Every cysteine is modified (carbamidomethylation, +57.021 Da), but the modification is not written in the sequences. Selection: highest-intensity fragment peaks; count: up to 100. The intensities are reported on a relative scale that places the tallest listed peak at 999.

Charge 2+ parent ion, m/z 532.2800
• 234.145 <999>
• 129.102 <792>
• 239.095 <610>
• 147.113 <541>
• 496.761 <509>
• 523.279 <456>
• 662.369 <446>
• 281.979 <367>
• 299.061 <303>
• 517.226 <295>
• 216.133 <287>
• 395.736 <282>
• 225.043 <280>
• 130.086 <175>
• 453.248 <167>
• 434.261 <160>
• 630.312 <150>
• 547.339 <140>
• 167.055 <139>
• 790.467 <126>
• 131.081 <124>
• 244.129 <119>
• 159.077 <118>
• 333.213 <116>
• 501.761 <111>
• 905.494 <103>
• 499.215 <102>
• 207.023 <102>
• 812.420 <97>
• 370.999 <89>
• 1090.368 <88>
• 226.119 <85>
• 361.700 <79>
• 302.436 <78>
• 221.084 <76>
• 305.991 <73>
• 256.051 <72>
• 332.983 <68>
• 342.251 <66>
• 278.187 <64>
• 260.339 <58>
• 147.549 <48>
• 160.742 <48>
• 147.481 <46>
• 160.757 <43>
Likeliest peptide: ASDKDITVSK 0.90
Elemental formula: C44H78N12O18
Matched intensity: 68%
Measured neutral mass: 1062.545 Da
Residues whose order the peaks leave open: none
Peak identities: 129.102 is y1-H2O+, 130.086 is y1-NH3+, 131.081 is a2+, 147.113 is y1+, 159.077 is b2+, 216.133 is y2-H2O+, 234.145 is y2+, 244.129 is int. DK, 333.213 is y3+, 395.736 is y7++, 434.261 is y4+, 453.248 is y8++, 496.761 is y9++, 499.215 is b5-H2O+, 517.226 is b5+, 523.279 is p-H2O++, 547.339 is y5+, 630.312 is b6+, 662.369 is y6+, 790.467 is y7+, 812.420 is b8-H2O+, 905.494 is y8+

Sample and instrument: Species: Homo sapiens. Enzymatic digestion was performed using trypsin. Precursor fragmentation: HCD.